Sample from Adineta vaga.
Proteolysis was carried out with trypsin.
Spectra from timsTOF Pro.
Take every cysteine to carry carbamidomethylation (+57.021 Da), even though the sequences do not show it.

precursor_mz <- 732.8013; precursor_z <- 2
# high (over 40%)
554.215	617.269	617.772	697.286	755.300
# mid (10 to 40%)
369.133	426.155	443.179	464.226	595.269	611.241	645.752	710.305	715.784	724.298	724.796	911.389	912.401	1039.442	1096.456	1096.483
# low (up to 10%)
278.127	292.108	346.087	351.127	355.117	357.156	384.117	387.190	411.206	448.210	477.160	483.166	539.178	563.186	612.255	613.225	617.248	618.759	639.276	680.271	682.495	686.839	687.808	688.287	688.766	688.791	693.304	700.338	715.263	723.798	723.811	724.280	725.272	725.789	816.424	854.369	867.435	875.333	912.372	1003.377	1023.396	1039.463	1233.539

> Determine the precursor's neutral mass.
1463.588 Da, from (m/z − 1.00728) × 2.

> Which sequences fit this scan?
1) ACHGQGVCMGMTR | 99%

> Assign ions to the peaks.
464.226 (y(4)), 595.269 (y(5)), 755.300 (y(6)), 854.369 (y(7)), 911.389 (y(8)), 1039.442 (y(9)), 1096.456 (y(10)), 1233.539 (y(11)), 617.269 (y(11)(2+)), 697.286 (y(12)(2+)), 369.133 (b(3)), 426.155 (b(4)), 554.215 (b(5)), 611.241 (b(6)), 710.305 (b(7)), 645.752 (b(12)(2+)), 688.287 (y(12)-18(2+)), 688.766 (y(12)-17(2+)), 351.127 (b(3)-18), 723.798 (parent-18(2+)), 724.280 (parent-17(2+)), 355.117 (int. CHG), 617.772 (y(11)(2+) M+1), 688.791 (y(12)-18(2+) M+1)

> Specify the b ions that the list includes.
b3, b4, b5, b6, b7 and b12.

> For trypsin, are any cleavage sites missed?
The peptide contains none.